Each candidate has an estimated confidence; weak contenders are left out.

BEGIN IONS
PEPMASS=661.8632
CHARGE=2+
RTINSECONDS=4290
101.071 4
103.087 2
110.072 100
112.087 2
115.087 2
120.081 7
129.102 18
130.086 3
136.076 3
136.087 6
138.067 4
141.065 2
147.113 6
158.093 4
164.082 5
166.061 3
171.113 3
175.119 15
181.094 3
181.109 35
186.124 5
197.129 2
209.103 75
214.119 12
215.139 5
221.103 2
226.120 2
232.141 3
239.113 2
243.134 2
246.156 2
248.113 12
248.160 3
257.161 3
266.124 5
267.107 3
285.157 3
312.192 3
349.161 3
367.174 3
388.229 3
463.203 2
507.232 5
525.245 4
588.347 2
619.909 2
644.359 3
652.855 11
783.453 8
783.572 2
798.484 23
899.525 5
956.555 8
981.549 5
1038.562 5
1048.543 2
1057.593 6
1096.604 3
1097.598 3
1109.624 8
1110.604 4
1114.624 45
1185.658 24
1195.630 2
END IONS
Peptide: HAGTGTPLTVGGVR
Probability: 99%
PTMs: none
Monoisotopic mass: 1321.7102 Da
Bonds covered: 9 of 13
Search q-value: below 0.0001
Observed mass: 1321.712 Da
Residues the ladder does not order: P7-L8, T9-V10, G11-V13
Peak assignments:
110.07	imm(H)
112.09	imm(R-NH3)
158.09	y1-NH3
175.12	y1
181.11	a2
197.13	internal LT-H2O
209.10	b2
214.12	internal VGG
215.14	internal LT
248.11	b3-H2O
257.16	y2-NH3
266.12	b3
312.19	internal TPL
349.16	b4-H2O
367.17	b4
388.23	y4
507.23	b6-H2O
525.25	b6
588.35	y6
652.86	p-H2O^2
798.48	y8
899.53	y9
956.56	y10
1057.59	y11
1096.60	y12-H2O
1097.60	y12-NH3
1114.62	y12
1185.66	y13

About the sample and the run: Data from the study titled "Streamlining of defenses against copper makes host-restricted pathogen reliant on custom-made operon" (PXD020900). Sample species: Bordetella bronchiseptica. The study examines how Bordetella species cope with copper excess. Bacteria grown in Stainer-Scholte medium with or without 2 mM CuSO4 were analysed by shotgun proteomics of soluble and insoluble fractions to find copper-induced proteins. The enzyme used for digestion was trypsin. Instrument | Q Exactive.